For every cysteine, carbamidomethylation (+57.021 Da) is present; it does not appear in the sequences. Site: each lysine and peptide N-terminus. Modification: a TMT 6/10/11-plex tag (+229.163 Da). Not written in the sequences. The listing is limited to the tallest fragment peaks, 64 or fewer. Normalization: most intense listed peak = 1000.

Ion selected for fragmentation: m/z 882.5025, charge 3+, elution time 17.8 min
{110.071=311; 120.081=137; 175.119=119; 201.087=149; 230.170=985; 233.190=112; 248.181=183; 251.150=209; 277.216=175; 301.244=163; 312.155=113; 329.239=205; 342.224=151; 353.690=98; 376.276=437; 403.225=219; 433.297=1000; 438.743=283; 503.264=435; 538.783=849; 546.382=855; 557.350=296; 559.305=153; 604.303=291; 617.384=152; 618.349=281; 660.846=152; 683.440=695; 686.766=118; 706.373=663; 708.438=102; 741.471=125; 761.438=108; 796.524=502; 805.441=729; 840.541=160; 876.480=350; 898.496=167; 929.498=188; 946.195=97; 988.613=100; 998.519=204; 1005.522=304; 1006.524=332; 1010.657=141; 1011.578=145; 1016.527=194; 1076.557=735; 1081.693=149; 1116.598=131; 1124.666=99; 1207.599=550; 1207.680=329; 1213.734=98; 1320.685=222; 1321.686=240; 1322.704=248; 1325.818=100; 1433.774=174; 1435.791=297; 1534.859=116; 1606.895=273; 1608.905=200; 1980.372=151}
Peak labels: y1 376.276, y2 433.297, y3 546.382, y4 683.440, y4++ 342.224, y5 796.524, y7 1010.657, y8 1081.693, y10 1325.818, b3 559.305, b4 706.373, b5 805.441, b6 876.480, b7 1005.522, b8 1076.557, b9 1207.599, b10 1320.685, b11 1433.774, internal-AE 201.087, internal-LH 251.150, immonium H 110.071, immonium F 120.081, intact tag 230.170, b7 isotope 1006.524, b10 isotope 1321.686, b10 2nd isotope 1322.704
What it could be:
1. QNSFVAEAMLLMATILHLGK, confident
PTMs: only the fixed ones; Molecular formula: C114[13C]8H203N27[15N]2O31S2; Monoisotopic mass: 2644.4850 Da; Mass error: +0.2 ppm; Cleavages seen: 16 of 19; Measured neutral mass: 2644.486 Da

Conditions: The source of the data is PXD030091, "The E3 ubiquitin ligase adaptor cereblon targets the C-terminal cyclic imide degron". The study's record names Homo sapiens and Bos taurus. Conditions of this sample: strain: HEK293T; material: cells. Peptides were generated by digestion with trypsin. Spectra were acquired by HCD fragmentation; the instrument was Orbitrap Fusion Lumos.